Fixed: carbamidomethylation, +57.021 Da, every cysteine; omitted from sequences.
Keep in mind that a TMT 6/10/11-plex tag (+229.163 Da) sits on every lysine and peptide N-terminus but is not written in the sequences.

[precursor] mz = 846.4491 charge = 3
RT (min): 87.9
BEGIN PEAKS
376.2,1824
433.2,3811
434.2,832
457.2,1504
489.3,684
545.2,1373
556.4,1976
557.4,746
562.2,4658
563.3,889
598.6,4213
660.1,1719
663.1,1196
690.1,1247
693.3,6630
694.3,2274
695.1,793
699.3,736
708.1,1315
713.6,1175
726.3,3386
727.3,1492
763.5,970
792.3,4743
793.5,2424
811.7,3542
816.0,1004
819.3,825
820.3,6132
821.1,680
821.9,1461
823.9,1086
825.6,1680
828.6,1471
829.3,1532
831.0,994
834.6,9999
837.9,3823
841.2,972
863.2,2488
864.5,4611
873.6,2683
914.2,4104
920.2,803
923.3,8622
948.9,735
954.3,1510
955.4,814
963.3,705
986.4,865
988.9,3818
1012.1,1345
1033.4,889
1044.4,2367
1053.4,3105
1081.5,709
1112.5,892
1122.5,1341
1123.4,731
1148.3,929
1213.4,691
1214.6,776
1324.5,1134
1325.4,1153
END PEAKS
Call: GAVVGIDLGTTN(+0.98)SCVAVMEGK [80%]
Peaks accounted for: b17++ = 923.3 | y4 = 693.3 | y5 = 792.3 | y3 = 562.2 | b16-H2O++ = 864.5 | b11-H2O++ = 598.6 | b17-H2O++ = 914.2 | b15++ = 837.9 | b18++ = 988.9 | y2 = 433.2 | b6 = 726.3 | b19++ = 1053.4 | b16++ = 873.6 | y6 = 863.2 | y5 13C = 793.5 | y4 13C = 694.3 | b4 = 556.4 | y1 = 376.2 | b3 = 457.2 | b6 13C = 727.3 | y3-NH3 = 545.2 | y8 = 1122.5 | y10++ = 663.1 | y11++ = 713.6 | y10 13C = 1325.4 | y10 = 1324.5 | b7 = 841.2 | b10 = 1112.5 | y3 13C = 563.3 | y2 13C = 434.2 | b4 13C = 557.4 | b13-H2O++ = 699.3 | y8 13C = 1123.4 | y16++ = 963.3 | b11 = 1213.4

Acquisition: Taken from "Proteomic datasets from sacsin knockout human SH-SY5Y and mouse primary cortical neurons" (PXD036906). Species sampled: Mus musculus. The peptides result from digestion with trypsin. The spectra were recorded with CID fragmentation. Fragment masses are of low resolution, good to about 0.5 m/z.